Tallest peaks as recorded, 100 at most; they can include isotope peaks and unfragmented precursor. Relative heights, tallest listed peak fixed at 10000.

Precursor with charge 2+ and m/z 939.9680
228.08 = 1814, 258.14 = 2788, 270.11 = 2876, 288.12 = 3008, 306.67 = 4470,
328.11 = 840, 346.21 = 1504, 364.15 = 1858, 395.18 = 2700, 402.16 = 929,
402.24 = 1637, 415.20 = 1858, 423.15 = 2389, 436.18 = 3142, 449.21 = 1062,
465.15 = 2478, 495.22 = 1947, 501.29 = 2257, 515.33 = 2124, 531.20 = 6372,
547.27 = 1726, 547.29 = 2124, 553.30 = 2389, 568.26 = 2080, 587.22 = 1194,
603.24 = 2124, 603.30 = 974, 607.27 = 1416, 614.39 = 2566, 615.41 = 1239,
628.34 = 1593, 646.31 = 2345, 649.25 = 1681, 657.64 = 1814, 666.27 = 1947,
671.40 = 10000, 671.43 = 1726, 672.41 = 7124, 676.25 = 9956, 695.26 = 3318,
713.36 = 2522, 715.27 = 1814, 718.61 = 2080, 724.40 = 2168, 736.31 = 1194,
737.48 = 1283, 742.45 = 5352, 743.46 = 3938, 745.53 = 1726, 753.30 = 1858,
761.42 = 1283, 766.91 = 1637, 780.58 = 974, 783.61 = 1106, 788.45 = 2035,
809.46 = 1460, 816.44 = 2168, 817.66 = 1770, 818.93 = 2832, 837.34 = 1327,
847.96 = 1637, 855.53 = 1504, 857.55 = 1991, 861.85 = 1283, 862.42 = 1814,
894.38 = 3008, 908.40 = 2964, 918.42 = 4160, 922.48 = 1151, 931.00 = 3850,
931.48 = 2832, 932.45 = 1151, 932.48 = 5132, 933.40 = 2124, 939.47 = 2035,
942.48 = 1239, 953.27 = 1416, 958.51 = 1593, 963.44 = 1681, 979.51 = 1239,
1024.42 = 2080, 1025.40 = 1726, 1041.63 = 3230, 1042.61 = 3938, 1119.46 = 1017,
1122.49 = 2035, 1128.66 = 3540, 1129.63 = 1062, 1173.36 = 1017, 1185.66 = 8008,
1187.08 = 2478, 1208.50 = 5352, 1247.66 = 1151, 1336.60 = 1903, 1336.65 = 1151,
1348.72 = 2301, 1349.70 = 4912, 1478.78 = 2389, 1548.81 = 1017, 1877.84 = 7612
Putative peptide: DGASAQ(deam)YGSDAIAGVINLR (favoured, 80%); else DGASAQYGSDAIAGVINLR at M+1 (outside chance, 20%)
From protein: TonB-dependent outer membrane receptor (CCNA_01738, A0A0H3C848)
Protein's organism: Caulobacter vibrioides
Precursor neutral mass: 1877.921 Da
Fragment ions for the leading candidate: 270.11 internal SAQ(deam)-H2O | 288.12 internal SAQ(deam) | 364.15 internal AQ(deam)Y | 402.16 b5 | 402.24 y3 | 423.15 internal YGSD | 515.33 y4 | 531.20 b6 | 614.39 y5 | 671.43 y6 | 676.25 b7-H2O | 742.45 y7 | 743.46 y7+i | 855.53 y8 | 1119.46 b12-H2O | 1128.66 y11 | 1185.66 y12 | 1208.50 b13 | 1348.72 y13 | 1548.81 y15

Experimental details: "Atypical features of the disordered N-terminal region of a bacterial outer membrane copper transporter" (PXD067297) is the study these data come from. Organism: Caulobacter vibrioides NA1000. Conditions of this sample: strain: NA1000; medium: PYE. The proteins underwent trypsin digestion. Data acquired on timsTOF Pro.